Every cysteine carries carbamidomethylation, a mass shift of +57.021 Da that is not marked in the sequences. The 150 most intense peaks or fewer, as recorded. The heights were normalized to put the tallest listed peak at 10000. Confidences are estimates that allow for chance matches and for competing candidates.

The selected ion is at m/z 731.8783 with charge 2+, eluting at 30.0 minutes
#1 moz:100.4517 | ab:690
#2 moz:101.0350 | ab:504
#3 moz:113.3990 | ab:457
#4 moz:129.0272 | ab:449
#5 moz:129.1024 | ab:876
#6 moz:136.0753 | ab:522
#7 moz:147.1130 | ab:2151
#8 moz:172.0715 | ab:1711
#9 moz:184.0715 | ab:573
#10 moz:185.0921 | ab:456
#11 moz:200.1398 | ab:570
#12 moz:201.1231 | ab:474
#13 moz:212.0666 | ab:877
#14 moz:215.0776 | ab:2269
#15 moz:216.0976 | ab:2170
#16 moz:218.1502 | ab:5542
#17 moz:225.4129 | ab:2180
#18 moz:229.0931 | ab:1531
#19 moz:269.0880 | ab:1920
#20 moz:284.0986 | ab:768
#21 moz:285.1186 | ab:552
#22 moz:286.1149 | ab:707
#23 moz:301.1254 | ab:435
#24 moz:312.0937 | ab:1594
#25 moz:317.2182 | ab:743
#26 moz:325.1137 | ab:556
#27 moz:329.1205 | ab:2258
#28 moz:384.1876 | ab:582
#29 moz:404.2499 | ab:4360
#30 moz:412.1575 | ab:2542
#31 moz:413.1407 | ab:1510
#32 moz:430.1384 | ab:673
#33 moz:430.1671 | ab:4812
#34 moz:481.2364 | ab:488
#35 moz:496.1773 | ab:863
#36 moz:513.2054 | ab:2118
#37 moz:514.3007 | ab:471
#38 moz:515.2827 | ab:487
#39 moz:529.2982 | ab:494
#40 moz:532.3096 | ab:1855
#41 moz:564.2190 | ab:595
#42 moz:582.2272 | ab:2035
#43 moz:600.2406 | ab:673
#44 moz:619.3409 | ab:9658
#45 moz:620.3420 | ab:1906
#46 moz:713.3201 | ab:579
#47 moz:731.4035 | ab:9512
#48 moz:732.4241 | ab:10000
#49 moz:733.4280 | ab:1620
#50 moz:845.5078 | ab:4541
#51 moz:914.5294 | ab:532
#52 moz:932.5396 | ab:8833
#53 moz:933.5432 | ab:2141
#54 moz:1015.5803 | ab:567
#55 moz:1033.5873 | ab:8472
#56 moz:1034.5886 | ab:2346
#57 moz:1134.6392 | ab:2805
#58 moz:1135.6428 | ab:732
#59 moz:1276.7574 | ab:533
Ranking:
#1 [Carbamyl]-GNNTTSLLSQSVAK - 85%
#2 none of these - 15%
Monoisotopic mass: 1461.7423 Da; Matched intensity: 68%; Source protein: Cytochrome b-c1 complex subunit 2, mitochondrial (Uqcrc2, Q9DB77); Residues: 302-315; Species: Mus musculus
What each peak is: b1 = 101.0350, y1-H2O = 129.1024, y1 = 147.1130, y2-H2O = 200.1398, y2-NH3 = 201.1231, b2 = 215.0776, int NT = 216.0976, y2 = 218.1502, int NN = 229.0931, a3 = 301.1254, b3-NH3 = 312.0937, y3 = 317.2182, b3 = 329.1205, y4 = 404.2499, b4-H2O = 412.1575, b4-NH3 = 413.1407, b4 = 430.1671, b5-H2O = 513.2054, y5-H2O = 514.3007, y5-NH3 = 515.2827, y5 = 532.3096, b6-H2O = 600.2406, y6 = 619.3409, y6 isotope = 620.3420, b7-H2O = 713.3201, y8 = 845.5078, y9-H2O = 914.5294, y9 = 932.5396, y9 isotope = 933.5432, y10-H2O = 1015.5803, y10 = 1033.5873, y10 isotope = 1034.5886, y11 = 1134.6392, y11 isotope = 1135.6428

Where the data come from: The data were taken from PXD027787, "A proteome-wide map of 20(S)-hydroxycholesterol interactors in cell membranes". The material is from Mus musculus. The sample: strain: NIH3T3; material: cell lysate; extract: biotinylated 20(S)-hydroxycholesterol probe pulldown. The digesting enzyme was trypsin. Fragmentation: HCD.